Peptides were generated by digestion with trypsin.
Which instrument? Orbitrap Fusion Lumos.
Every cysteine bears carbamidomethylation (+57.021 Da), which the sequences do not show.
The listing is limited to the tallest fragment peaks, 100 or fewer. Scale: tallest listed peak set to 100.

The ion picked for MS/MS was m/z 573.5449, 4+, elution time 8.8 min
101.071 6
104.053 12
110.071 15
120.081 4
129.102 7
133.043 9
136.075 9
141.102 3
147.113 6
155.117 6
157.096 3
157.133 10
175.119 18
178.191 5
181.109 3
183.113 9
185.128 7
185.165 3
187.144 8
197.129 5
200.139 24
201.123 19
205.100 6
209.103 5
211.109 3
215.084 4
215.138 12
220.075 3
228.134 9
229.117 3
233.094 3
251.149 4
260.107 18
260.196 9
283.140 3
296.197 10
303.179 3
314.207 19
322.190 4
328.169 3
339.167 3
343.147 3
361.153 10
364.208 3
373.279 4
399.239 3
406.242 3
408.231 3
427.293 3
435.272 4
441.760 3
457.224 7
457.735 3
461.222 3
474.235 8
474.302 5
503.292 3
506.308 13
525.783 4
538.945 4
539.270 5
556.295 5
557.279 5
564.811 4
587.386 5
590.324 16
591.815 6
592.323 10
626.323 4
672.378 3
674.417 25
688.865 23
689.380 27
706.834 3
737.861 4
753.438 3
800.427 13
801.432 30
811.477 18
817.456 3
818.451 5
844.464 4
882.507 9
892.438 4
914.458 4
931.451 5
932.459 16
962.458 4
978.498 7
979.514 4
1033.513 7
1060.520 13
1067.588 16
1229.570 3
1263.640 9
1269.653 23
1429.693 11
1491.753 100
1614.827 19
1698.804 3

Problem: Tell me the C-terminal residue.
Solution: That is arginine (R).

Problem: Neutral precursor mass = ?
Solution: Applying (m/z − 1.00728) × 4 yields 2290.150 Da.

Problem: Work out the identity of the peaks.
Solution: 175.119 = y1, 474.302 = y4, 587.386 = y5, 674.417 = y6, 811.477 = y7, 406.242 = y7^2+, 882.507 = y8, 441.760 = y8^2+, 1067.588 = y10, 591.815 = y11^2+, 1269.653 = y12, 1429.693 = y13, 185.128 = b2, 435.272 = b4, 506.308 = b5, 525.783 = y10-NH3^2+, 626.323 = y12-H2O^2+, 706.834 = y13-NH3^2+, 844.464 = b9-H2O, 157.133 = a2, 296.197 = internal ISL-H2O, 314.207 = internal ISL, 101.071 = immonium Q, 110.071 = immonium H, 133.043 = immonium C(cam)

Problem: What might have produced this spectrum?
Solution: ALLHAPTGTCSDGQAHSISLVR (99%)

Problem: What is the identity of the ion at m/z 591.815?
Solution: Peak m/z 591.815 -> y11^2+: the last 11 residues (DGQAHSISLVR), charge 2+.

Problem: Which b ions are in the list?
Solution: b2, b4 and b5.